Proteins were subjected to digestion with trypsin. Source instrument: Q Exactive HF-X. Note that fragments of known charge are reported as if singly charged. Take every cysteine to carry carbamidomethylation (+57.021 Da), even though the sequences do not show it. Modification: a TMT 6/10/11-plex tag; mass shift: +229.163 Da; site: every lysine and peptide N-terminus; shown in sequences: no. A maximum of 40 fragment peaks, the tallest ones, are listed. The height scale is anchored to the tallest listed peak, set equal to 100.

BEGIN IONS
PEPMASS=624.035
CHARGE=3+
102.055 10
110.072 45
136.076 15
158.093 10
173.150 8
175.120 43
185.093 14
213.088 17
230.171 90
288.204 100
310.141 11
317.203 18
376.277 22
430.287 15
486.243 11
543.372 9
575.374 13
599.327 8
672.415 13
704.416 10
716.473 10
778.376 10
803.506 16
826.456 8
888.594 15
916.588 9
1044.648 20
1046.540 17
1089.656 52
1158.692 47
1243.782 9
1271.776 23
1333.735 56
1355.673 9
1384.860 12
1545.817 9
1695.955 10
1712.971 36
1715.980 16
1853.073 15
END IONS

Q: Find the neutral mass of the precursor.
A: The m/z less the proton mass (1.00728), all multiplied by 3, is 1869.083 Da.

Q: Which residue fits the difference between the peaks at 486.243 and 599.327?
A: The gap is 113.084, which matches leucine or isoleucine (L/I), residue mass 113.084.

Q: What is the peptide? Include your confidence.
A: KESLQNLLHSSR (99%)

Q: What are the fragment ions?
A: E immonium = 102.055, H immonium = 110.072, y1-NH3 = 158.093, y1 = 175.120, intact tag = 230.171, y4 = 486.243, y5 = 599.327, b2 = 716.473, b3 = 803.506, y7 = 826.456, a4 = 888.594, b4 = 916.588, b5 = 1044.648, b6 = 1158.692, a7 = 1243.782, b7 = 1271.776, b8 = 1384.860

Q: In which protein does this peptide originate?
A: Protein FAM91A1 (FAM91A1, Q658Y4), residues 752 to 763.